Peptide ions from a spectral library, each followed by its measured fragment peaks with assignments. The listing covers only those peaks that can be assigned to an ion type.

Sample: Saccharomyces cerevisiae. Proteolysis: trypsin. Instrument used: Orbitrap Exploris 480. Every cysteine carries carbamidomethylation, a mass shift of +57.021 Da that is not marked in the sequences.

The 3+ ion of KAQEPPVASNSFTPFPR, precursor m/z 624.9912
mz 120.081 intens 28 <imm F>,
mz 175.119 intens 7 <y1>,
mz 195.113 intens 9 <int. PP>,
mz 200.139 intens 19 <b2>,
mz 202.082 intens 12 <int. SN>,
mz 255.145 intens 16 <y2-NH3>,
mz 258.650 intens 15 <y4++>,
mz 272.172 intens 17 <y2>,
mz 277.650 intens 9 <b5++>,
mz 294.180 intens 11 <int. PPV>,
mz 326.177 intens 14 <b6++>,
mz 417.221 intens 5 <y7-H2O++>,
mz 419.242 intens 7 <y3>,
mz 439.232 intens 8 <b4-H2O>,
mz 457.242 intens 25 <b4>,
mz 516.293 intens 100 <y4>,
mz 546.274 intens 7 <b11-H2O++>,
mz 554.293 intens 42 <b5>,
mz 555.285 intens 12 <b11++>,
mz 566.295 intens 5 <int. PPVASN>,
mz 617.340 intens 53 <y5>,
mz 633.329 intens 9 <b6-H2O>,
mz 679.343 intens 5 <b13++>,
mz 722.417 intens 7 <a7>,
mz 732.399 intens 5 <b7-H2O>,
mz 750.415 intens 48 <b7>,
mz 764.406 intens 45 <y6>,
mz 821.451 intens 31 <b8>,
mz 851.440 intens 36 <y7>,
mz 890.465 intens 10 <b9-H2O>,
mz 948.455 intens 6 <y8-NH3>,
mz 965.489 intens 20 <y8>,
mz 1022.520 intens 5 <b10>,
mz 1035.494 intens 10 <y9-NH3>,
mz 1052.510 intens 14 <y9>,
mz 1091.560 intens 7 <b11-H2O>,
mz 1106.538 intens 10 <y10-NH3>,
mz 1123.560 intens 10 <y10>
Confidence in the match: 0.99